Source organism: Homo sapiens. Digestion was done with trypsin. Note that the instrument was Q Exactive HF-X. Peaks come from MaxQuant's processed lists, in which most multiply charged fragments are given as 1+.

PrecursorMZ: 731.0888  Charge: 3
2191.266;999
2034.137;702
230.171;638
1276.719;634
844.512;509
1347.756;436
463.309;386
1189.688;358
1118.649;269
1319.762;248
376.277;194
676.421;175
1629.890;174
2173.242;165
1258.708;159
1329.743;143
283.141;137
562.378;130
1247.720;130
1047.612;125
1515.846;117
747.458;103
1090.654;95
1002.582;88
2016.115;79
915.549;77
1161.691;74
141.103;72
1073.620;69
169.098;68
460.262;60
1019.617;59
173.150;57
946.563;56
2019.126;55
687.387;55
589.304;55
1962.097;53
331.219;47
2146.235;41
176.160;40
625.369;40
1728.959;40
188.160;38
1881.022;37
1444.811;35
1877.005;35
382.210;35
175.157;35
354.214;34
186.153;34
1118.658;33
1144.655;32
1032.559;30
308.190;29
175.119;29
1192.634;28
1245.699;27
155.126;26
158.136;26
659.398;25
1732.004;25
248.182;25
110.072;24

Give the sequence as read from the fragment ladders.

In neutral form, the 3+ precursor at m/z 731.0888 has a mass of 2190.245 Da.

y-ion ladder, read starting at the C-terminus, from H2O plus a proton (19.018):
y1 376.277: +357.259 = K(+229.16)
y2 463.309: +87.032 = S
y3 562.378: +99.069 = V
y4 676.421: +114.043 = N
y5 747.458: +71.037 = A
y6 844.512: +97.054 = P
y7 915.549: +71.037 = A
y8 1002.582: +87.033 = S
y9 1073.620: +71.038 = A
y10 1144.655: +71.035 = A
y11 1245.699: +101.044 = T
y13 1732.004: +486.305 = a gap that could be E + K(+229.16)
From the last y ion to the intact peptide (MH+): 459.25 = a gap that could be E + T, after taking off the terminal +229.16

b ions, from the N-terminus, starting at a proton (1.007):
b1 331.219: +330.212 = T with the terminal +229.16
b2 460.262: +129.043 = E
b3 589.304: +129.042 = E
b4 946.563: +357.259 = K(+229.16)
b5 1047.612: +101.049 = T
b6 1118.649: +71.037 = A
b7 1189.688: +71.039 = A
b8 1276.719: +87.031 = S
b9 1347.756: +71.037 = A
b10 1444.811: +97.055 = P
b11 1515.846: +71.035 = A
b12 1629.890: +114.044 = N
b13 1728.959: +99.069 = V
Last b ion to MH+ minus water: 444.28 = a gap that could be K(+229.16) + S

The sequence assigned to this spectrum is [TMT6plex]-TEEK[TMT6plex]TAASAPANVSK[TMT6plex], and its computed mass is 2190.246 Da.

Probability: 0.99
Assigned peaks: 2191.266 -> precursor | 230.171 -> cleaved tag | 1276.719 -> b(8) | 844.512 -> y(6) | 1347.756 -> b(9) | 463.309 -> y(2) | 1189.688 -> b(7) | 1118.649 -> b(6) | 1319.762 -> a(9) | 376.277 -> y(1) | 676.421 -> y(4) | 1629.890 -> b(12) | 1258.708 -> b(8)-H2O | 1329.743 -> b(9)-H2O | 283.141 -> internal-PAN | 562.378 -> y(3) | 1047.612 -> b(5) | 1515.846 -> b(11) | 747.458 -> y(5) | 1090.654 -> a(6) | 1002.582 -> y(8) | 915.549 -> y(7) | 1161.691 -> a(7) | 141.103 -> internal-AP-CO | 1073.620 -> y(9) | 169.098 -> internal-AP | 460.262 -> b(2) | 1019.617 -> a(5) | 946.563 -> b(4) | 589.304 -> b(3) | 331.219 -> b(1) | 1728.959 -> b(13) | 1444.811 -> b(10) | 382.210 -> internal-PANV | 1144.655 -> y(10) | 1245.699 -> y(11) | 659.398 -> y(4)-NH3 | 1732.004 -> y(13)